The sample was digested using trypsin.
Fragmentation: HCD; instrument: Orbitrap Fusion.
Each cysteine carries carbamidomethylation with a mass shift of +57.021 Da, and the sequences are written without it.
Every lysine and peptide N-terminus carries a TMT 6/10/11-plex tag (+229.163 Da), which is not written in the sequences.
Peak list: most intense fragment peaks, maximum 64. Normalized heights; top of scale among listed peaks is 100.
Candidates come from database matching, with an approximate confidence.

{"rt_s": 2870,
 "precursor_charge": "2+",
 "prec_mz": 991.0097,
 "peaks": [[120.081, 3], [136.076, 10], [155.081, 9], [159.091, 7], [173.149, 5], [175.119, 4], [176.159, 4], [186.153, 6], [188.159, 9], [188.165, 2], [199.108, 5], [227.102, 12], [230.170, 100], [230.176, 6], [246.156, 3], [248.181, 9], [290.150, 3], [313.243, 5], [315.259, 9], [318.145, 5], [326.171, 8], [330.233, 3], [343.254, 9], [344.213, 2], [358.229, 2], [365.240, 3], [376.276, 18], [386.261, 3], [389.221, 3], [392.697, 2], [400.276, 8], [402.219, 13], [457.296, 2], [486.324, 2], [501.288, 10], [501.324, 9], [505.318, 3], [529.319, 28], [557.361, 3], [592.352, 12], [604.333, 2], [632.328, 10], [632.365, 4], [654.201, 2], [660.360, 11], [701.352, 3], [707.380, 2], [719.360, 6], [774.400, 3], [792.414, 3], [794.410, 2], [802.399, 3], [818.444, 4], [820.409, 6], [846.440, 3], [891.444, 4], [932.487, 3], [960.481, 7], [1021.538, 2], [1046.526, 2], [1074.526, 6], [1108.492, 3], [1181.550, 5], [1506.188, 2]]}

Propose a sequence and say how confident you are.
* LGEMWNNLSDSEK - near certain, 99%

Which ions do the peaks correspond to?
376.276 [y1+ +K], 505.318 [y2+ +E], 592.352 [y3+ +S], 707.380 [y4+ +D], 794.410 [y5+ +S], 1021.538 [y7+ +NL], 343.254 [b1+ +L], 400.276 [b2+ +G], 529.319 [b3+ +E], 660.360 [b4+ +M], 846.440 [b5+ +W], 960.481 [b6+ +N], 1074.526 [b7+ +N], 315.259 [a1+], 501.324 [a3+], 632.365 [a4+], 818.444 [a5+], 932.487 [a6+], 1046.526 [a7+], 159.091 [imm W], 230.170 [whole tag]

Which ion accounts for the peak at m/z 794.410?
The ion y5+ accounts for m/z 794.410: the last 5 residues (SDSEK), charge 1+.

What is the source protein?
High mobility group box 3 like 1 (Hmgb3, A0A0G2JVF5), residues 311 to 323 (shared; other genes: 1).

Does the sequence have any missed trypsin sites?
None present.

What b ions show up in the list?
b1, b2, b3, b4, b5, b6 and b7.